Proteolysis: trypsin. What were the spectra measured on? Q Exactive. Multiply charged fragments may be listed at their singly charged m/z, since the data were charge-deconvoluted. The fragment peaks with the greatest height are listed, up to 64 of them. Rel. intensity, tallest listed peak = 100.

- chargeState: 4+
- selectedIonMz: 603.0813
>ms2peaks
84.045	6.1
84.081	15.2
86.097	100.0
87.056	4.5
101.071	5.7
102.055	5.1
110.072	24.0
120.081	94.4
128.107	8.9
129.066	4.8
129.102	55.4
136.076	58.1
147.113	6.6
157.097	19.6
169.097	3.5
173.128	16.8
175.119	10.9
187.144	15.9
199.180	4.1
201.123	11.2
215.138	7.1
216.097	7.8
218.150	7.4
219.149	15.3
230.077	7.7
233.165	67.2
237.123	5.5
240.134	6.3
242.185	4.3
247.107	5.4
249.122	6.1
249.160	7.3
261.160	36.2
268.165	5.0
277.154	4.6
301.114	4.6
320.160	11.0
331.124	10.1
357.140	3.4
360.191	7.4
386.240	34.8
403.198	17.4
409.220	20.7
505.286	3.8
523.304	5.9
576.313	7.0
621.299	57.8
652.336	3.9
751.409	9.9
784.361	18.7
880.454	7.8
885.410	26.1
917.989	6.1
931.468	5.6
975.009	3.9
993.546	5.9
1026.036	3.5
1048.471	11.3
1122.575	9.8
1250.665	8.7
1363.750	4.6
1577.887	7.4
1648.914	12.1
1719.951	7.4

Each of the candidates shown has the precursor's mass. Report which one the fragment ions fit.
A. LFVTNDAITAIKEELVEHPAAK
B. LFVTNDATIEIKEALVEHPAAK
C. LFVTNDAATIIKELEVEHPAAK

(C)

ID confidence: 99%
Annotated peaks:
147.113  y(1)
218.150  y(2)
386.240  y(4)
523.304  y(5)
652.336  y(6)
751.409  y(7)
880.454  y(8)
993.546  y(9)
1122.575  y(10)
1250.665  y(11)
1363.750  y(12)
1577.887  y(14)
1648.914  y(15)
1719.951  y(16)
917.989  y(17) 2+
975.009  y(18) 2+
261.160  b(2)
129.102  y(1)-H2O
201.123  y(2)-NH3
233.165  a(2)
169.097  int(PA)
187.144  int(TI-CO)
215.138  int(TI)
216.097  int(TN)
230.077  int(ND)
240.134  int(PAA)
242.185  int(IK)
301.114  int(NDA)
331.124  int(TND)
84.045  Imm-E-H2O
84.081  Imm-K-NH3
86.097  Imm-L/I
87.056  Imm-N
102.055  Imm-E
110.072  Imm-H
120.081  Imm-F